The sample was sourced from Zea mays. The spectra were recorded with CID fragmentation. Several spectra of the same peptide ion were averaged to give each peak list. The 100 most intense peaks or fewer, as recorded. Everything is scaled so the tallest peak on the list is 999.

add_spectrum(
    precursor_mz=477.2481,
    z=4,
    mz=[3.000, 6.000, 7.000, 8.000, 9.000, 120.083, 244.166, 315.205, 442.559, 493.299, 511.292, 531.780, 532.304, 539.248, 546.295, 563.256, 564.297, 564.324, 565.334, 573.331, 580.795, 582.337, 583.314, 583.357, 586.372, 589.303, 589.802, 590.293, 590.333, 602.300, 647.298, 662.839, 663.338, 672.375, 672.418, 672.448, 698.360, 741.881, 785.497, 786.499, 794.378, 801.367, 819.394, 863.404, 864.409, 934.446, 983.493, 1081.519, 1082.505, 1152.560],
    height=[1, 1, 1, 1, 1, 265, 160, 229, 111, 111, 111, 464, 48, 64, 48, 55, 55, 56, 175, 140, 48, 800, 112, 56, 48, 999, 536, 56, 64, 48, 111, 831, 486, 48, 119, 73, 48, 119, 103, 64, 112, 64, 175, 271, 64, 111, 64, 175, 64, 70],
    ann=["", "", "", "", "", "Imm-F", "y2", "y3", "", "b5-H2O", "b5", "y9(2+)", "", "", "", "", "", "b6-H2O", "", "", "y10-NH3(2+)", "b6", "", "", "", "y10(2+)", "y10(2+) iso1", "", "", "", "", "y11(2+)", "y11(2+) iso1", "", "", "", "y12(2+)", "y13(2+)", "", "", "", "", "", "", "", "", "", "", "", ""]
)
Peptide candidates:
  KPPTSAFDLRFDSEAPK - fairly high
Formula: C86H132N22O27